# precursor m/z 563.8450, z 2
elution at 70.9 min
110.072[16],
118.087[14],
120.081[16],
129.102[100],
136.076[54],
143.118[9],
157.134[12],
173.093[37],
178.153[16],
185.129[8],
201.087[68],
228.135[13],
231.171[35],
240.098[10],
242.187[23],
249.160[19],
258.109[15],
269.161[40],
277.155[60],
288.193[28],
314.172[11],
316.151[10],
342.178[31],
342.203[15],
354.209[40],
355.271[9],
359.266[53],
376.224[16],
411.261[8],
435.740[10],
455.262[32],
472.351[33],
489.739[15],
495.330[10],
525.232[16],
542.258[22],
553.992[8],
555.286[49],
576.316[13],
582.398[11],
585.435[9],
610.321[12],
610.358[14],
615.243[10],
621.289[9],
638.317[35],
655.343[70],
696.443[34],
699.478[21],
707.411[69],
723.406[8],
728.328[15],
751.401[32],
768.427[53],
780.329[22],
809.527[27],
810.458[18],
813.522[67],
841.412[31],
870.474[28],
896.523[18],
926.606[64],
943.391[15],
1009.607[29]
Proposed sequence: AEINNIIKIV (prob. 99%)
Mods: none; Formula: C51H91N13O15; Bonds covered: 8 of 9; Precursor neutral mass: 1125.675 Da; Order taken from the database: A1-E2
Peak annotations: 655.34 = b6, 201.09 = b2, 813.52 = y7, 926.61 = y8, 359.27 = y3, 768.43 = b7, 173.09 = a2, 231.17 = y2, 638.32 = b6-NH3, 472.35 = y4, 751.40 = b7-NH3, 455.26 = int. INNI, 342.18 = int. INN, 1009.61 = b9, 542.26 = b5, 699.48 = y6, 896.52 = b8, 525.23 = b5-NH3, 118.09 = y1, 314.17 = b3, 585.44 = y5, 355.27 = int. IIK
Likely also present: QEYPDLIHI, 2+, precursor 564.29. Ions: 258.11 = b2, 269.16 = y2, 495.33 = y4, 610.36 = y5, 707.41 = y6, 870.47 = y7

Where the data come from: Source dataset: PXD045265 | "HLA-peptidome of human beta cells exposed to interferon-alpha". Biological source: Homo sapiens. Immunopeptidomics of the human ECN90 beta-cell line, resting or exposed to interferon-alpha, to see how the cytokine changes the HLA class I peptide repertoire. Only interferon-alpha-treated runs are present in this subset, with biological replicates split into odd and even HPLC fractions. Conditions of this sample: strain: ECN90 beta-cell line; material: pancreatic beta cells; treatment: interferon-alpha; fraction: odd HPLC fractions pool. Protease treatment was omitted before the peptides were measured. Data were collected on Q Exactive HF.